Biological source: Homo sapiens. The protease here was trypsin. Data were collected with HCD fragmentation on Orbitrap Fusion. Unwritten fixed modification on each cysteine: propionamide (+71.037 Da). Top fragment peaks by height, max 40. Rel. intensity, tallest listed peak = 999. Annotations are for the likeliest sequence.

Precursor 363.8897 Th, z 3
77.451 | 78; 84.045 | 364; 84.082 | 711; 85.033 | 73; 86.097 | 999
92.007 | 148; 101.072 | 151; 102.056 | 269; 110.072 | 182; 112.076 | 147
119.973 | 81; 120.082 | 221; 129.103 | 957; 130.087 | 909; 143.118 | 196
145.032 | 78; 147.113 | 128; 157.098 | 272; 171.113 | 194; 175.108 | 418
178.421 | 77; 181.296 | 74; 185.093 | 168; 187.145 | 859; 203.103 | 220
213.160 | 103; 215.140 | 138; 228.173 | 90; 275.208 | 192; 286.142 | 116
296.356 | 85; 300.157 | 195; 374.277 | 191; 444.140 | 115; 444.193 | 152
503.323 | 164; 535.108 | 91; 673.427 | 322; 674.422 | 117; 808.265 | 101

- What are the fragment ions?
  [(86.097, "imm(L/I)"), (129.103, "y1-18"), (130.087, "y1-17"), (84.082, "imm(K-17)"), (175.108, "a2"), (84.045, "imm(E-18)"), (673.427, "y6"), (102.056, "imm(E)"), (203.103, "b2"), (300.157, "int. AVE"), (275.208, "y2"), (374.277, "y3"), (185.093, "b2-18"), (503.323, "y4"), (147.113, "y1"), (286.142, "b3-18")]

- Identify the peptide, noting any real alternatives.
  TTTIAVEVKK
Probability: 99%

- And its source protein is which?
  Vigilin (HDLBP, Q00341), residues 295 to 304.

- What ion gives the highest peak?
  The signal at m/z 86.097 is annotated imm(L/I): the immonium ion of leucine or isoleucine.